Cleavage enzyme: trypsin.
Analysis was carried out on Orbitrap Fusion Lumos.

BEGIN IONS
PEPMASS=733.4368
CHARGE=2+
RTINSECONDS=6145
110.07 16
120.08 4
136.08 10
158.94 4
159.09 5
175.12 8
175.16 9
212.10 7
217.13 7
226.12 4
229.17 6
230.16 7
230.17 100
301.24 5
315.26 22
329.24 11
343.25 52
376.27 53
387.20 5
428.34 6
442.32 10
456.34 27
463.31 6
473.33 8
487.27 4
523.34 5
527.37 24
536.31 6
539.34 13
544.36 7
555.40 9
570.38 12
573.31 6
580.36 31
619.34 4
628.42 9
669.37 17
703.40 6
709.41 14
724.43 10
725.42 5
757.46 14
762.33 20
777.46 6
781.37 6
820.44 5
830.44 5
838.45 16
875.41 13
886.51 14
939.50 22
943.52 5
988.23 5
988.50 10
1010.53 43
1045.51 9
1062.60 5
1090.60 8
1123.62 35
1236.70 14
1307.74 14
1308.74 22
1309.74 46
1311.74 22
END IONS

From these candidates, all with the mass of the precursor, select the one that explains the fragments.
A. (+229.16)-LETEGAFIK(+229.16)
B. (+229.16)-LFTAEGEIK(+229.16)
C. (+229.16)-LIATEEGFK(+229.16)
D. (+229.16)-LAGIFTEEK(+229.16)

Pick C, (+229.16)-LIATEEGFK(+229.16). Per candidate, the matched b and y ions number 5 for A, 4 for B, 15 for C and 4 for D.

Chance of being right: 0.99
Assigned peaks:
imm F	120.08
cleaved tag	230.17
a1	315.26
b1	343.25
y1	376.27
a2	428.34
b2	456.34
y2	523.34
b3	527.37
y3	580.36
b4	628.42
y4	709.41
precursor-H2O²⁺	724.43
b5	757.46
y5-H2O	820.44
y5	838.45
b6	886.51
y6	939.50
y7	1010.53
a8	1062.60
b8	1090.60
y8	1123.62